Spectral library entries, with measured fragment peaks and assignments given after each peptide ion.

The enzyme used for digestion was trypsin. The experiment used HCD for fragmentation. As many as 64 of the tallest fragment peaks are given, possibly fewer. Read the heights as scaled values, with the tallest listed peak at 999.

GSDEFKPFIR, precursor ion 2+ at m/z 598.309
600.346 : 999
532.326 : 498 [y4+]
129.103 : 357
175.120 : 235 [y1+]
807.491 : 164 [y6+]
880.511 : 162
660.422 : 159 [y5+]
136.076 : 120
110.072 : 115
120.081 : 112 [imm F]
242.078 : 110 [b3-H2O+]
303.146 : 92
245.078 : 90
147.113 : 80
630.398 : 74
260.089 : 67 [b3+]
529.349 : 62
276.172 : 53
389.132 : 53 [b4+]
320.173 : 52
440.759 : 50
936.535 : 50 [y7+]
130.087 : 49
843.508 : 44
143.119 : 44
127.051 : 41 [b2-H2O+]
515.305 : 40
145.061 : 37 [b2+]
283.142 : 37
1051.560 : 36 [y8+]
169.098 : 34
158.093 : 34 [y1-NH3+]
459.765 : 34 [y7-H2O++]
914.548 : 32
117.066 : 31 [a2+]
141.103 : 31
159.092 : 30
361.136 : 30 [a4+]
371.121 : 29 [b4-H2O+]
183.150 : 27
245.128 : 27
583.324 : 27
1029.485 : 25
526.287 : 25 [y8++]
729.470 : 25
115.087 : 24
569.799 : 24 [y9++]
271.178 : 24 [y2-NH3+]
559.357 : 24
758.404 : 24
332.110 : 23 [internal SDE]
217.082 : 23
491.181 : 22
201.123 : 22
211.145 : 21
288.204 : 21 [y2+]
1011.598 : 20
112.087 : 20 [imm R-NH3]
171.113 : 20
596.336 : 20
446.276 : 19
508.205 : 19
185.056 : 19
232.141 : 19
Match probability: 99%

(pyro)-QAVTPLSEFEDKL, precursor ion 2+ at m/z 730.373
732.443 : 999
1077.551 : 107 [y9+]
383.194 : 103 [b4+]
183.150 : 87
129.103 : 82
867.413 : 82 [y7+]
201.124 : 66
211.145 : 61
175.120 : 56
254.151 : 52 [a3+]
481.317 : 52
282.146 : 49 [b3+]
120.082 : 40 [imm F]
818.359 : 38
365.185 : 37 [b4-H2O+]
260.198 : 36 [y2+]
173.129 : 34
539.278 : 33 [y9++]
651.337 : 33 [y5+]
946.453 : 30
375.225 : 29 [y3+]
244.130 : 27
226.120 : 27
427.222 : 27 [internal PLSE]
298.178 : 24 [internal VTP]
980.501 : 23 [y8+]
703.331 : 17 [internal PLSEFE]
392.144 : 17 [internal FED]
574.291 : 16 [internal PLSEF]
409.213 : 16
780.378 : 16 [y6+]
136.076 : 15
462.237 : 15 [b5-H2O+]
608.212 : 15
715.420 : 14
445.245 : 14
498.342 : 13
1059.542 : 12 [y9-H2O+]
277.119 : 11
504.269 : 11 [y4+]
110.072 : 11
849.408 : 11 [y7-H2O+]
226.462 : 11
171.113 : 11
199.108 : 11
217.082 : 11
1178.600 : 11 [y10+]
271.178 : 10
324.230 : 10
Match probability: 99%

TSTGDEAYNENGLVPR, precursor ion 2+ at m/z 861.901
272.173 : 999 [y2+]
1061.541 : 775 [y9+]
898.477 : 666 [y8+]
1132.578 : 571 [y10+]
655.391 : 296 [y6+]
1433.677 : 260 [y13+]
784.433 : 237 [y7+]
1261.622 : 236 [y11+]
371.242 : 227 [y3+]
274.105 : 186 [internal TGD]
161.093 : 170 [a2+]
189.088 : 162 [b2+]
541.347 : 152 [y5+]
175.120 : 145 [y1+]
171.077 : 143 [b2-H2O+]
1376.642 : 134 [y12+]
143.082 : 90
1534.703 : 84
272.128 : 82 [b3-H2O+]
361.136 : 76 [internal STGD]
426.164 : 74
245.078 : 74 [internal DE]
256.095 : 71 [internal TGD-H2O]
881.454 : 70 [y8-NH3+]
462.184 : 70 [b5+]
444.176 : 67 [b5-H2O+]
385.137 : 67
555.205 : 66
644.253 : 66 [b7-H2O+]
255.146 : 66 [y2-NH3+]
474.181 : 64
228.099 : 62
403.148 : 60 [internal TGDE]
573.216 : 59 [b6-H2O+]
1243.609 : 58 [y11-H2O+]
1044.517 : 56 [y9-NH3+]
316.115 : 55 [internal DEA]
302.100 : 53 [internal GDE]
201.088 : 52 [internal EA]
373.137 : 50 [internal GDEA]
173.056 : 50 [internal GD]
626.245 : 48
159.077 : 46 [internal TG]
1115.555 : 43 [y10-NH3+]
136.077 : 43 [imm Y]
484.327 : 40 [y4+]
456.172 : 38
490.183 : 38
329.148 : 38 [b4-H2O+]
591.229 : 37 [b6+]
325.116 : 37
766.422 : 33 [y7-H2O+]
561.220 : 33
116.071 : 31
210.089 : 31
398.170 : 31
525.198 : 30
662.261 : 29 [b7+]
311.137 : 29
909.444 : 28
1072.515 : 28
1416.638 : 26 [y13-NH3+]
254.164 : 26 [y2-H2O+]
375.153 : 25
Match probability: 99%